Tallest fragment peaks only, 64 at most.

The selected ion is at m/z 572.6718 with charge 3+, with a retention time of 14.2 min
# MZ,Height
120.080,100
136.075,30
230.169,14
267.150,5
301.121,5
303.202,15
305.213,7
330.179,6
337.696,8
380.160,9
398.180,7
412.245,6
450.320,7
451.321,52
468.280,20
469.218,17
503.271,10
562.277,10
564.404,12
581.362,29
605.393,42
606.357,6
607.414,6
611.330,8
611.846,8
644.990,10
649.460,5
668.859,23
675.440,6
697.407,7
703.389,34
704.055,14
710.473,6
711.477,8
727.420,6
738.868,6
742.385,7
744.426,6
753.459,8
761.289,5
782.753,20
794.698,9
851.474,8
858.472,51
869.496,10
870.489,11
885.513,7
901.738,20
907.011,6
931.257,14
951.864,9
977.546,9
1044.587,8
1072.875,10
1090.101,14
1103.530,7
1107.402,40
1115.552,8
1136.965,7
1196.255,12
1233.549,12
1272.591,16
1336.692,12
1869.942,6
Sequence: [+304.2071]-YLYNFFLK[+304.2071] (0.99)
Molecular formula: C74[13C]14H128N12[15N]4O18
Precursor mass error: -0.5 ppm
Explained intensity: 34%
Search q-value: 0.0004
Protein: TBC domain-containing protein kinase-like protein (TBCK, Q8TEA7)
Protein's organism: Homo sapiens
Order not shown by the fragments: none
Matched peaks:
120.080: immonium F
451.321: y1
858.472: b4
136.075: immonium Y
581.362: b2
468.280: b1
564.404: y2
711.477: y3
305.213: tag ion
744.426: b3

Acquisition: Sample origin: Homo sapiens. Conditions of this sample: run type: fraction series; material: spinal cord tissue; extract: high-pH reversed-phase peptide fraction; fraction: 57. Digestion: trypsin. Mass spectrometer Orbitrap Astral, fragmentation HCD.